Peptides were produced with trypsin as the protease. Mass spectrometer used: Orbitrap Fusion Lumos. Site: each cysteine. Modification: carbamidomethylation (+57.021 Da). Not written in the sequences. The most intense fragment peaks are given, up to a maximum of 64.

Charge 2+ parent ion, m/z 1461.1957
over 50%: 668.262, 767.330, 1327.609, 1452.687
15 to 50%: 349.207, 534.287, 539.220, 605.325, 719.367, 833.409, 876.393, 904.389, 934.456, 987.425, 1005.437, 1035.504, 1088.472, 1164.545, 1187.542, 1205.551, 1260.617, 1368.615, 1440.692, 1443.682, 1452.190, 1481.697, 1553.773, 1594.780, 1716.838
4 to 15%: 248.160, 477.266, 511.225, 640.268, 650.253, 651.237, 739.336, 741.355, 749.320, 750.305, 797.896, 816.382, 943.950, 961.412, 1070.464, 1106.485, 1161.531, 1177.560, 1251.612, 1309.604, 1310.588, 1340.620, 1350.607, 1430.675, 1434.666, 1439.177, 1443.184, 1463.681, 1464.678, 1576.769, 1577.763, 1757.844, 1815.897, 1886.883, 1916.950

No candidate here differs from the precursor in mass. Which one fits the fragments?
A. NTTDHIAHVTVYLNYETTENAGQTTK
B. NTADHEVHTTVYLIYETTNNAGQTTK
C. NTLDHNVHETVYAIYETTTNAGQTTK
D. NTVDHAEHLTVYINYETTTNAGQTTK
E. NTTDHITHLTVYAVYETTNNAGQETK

It is B, NTADHEVHTTVYLIYETTNNAGQTTK.

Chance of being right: 0.99
Interpreted peaks:
* 248.160 = y2 +TK
* 349.207 = y3 +T
* 477.266 = y4 +Q
* 534.287 = y5 +G
* 605.325 = y6 +A
* 719.367 = y7 +N
* 833.409 = y8 +N
* 934.456 = y9 +T
* 1035.504 = y10 +T
* 1164.545 = y11 +E
* 1327.609 = y12 +Y
* 1440.692 = y13 +I
* 1553.773 = y14 +L
* 1716.838 = y15 +Y
* 1815.897 = y16 +V
* 1916.950 = y17 +T
* 1260.617 = y22++
* 539.220 = b5
* 668.262 = b6 +E
* 767.330 = b7 +V
* 904.389 = b8 +H
* 1005.437 = b9 +T
* 1106.485 = b10 +T
* 1205.551 = b11 +V
* 1368.615 = b12 +Y
* 1481.697 = b13 +L
* 741.355 = b13++
* 1594.780 = b14 +I
* 797.896 = b14++
* 1757.844 = b15 +Y
* 1886.883 = b16 +E
* 943.950 = b16++
* 816.382 = y8-NH3
* 1309.604 = y12-H2O
* 1310.588 = y12-NH3
* 1251.612 = y22-H2O++
* 650.253 = b6-H2O
* 651.237 = b6-NH3
* 749.320 = b7-H2O
* 750.305 = b7-NH3
* 987.425 = b9-H2O
* 1088.472 = b10-H2O
* 1187.542 = b11-H2O
* 1350.607 = b12-H2O
* 1463.681 = b13-H2O
* 1464.678 = b13-NH3
* 1576.769 = b14-H2O
* 1577.763 = b14-NH3
* 511.225 = a5
* 640.268 = a6
* 739.336 = a7
* 876.393 = a8
* 1177.560 = a11
* 1340.620 = a12
* 1452.190 = parent-H2O++
* 1452.687 = parent-NH3++